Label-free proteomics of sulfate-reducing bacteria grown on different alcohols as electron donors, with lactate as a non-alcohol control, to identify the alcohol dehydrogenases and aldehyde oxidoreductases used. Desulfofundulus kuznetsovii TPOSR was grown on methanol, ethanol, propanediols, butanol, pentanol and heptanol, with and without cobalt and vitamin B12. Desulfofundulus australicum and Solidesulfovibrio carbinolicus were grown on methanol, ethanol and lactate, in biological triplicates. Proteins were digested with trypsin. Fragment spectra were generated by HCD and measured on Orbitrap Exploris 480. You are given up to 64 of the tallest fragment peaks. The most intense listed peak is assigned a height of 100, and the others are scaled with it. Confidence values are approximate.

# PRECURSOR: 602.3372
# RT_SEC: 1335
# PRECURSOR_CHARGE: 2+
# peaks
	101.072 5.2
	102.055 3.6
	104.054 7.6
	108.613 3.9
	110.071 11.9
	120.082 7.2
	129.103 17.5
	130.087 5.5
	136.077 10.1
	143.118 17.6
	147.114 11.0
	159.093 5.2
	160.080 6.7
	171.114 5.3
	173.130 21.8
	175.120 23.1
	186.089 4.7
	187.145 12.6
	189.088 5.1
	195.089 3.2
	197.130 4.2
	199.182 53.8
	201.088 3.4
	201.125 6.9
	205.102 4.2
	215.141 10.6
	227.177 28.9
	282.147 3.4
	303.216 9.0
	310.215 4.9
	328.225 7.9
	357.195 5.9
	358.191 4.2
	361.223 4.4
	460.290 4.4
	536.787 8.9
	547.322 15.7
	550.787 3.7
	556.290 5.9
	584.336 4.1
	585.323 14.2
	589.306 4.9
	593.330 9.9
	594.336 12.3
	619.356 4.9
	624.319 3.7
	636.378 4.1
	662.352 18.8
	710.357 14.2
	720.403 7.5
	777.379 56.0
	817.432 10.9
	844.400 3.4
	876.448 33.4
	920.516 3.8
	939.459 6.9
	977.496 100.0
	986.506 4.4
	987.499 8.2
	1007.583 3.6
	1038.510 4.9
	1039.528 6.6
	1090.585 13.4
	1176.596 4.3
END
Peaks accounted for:
173.130  int(TV-CO)
175.120  y1
187.145  int(LT-CO)
197.130  int(LT-H2O)
199.182  a2
201.125  int(TV)
215.141  int(LT)
227.177  b2
310.215  b3-H2O
328.225  b3
361.223  y3
460.290  y4
536.787  y10-H2O²⁺
547.322  y5
593.330  precursor-H2O²⁺
662.352  y6
777.379  y7
876.448  y8
977.496  y9
1090.585  y10
Peptide call: ILTVDDSVSVR, probability 99%
Elemental formula: C51H90N14O19 | Bonds covered: 9 of 10 | From protein: Two-component system response regulator (C3Y92_11890, A0A4P6HL13) | Stretches of unproven order: S9-V10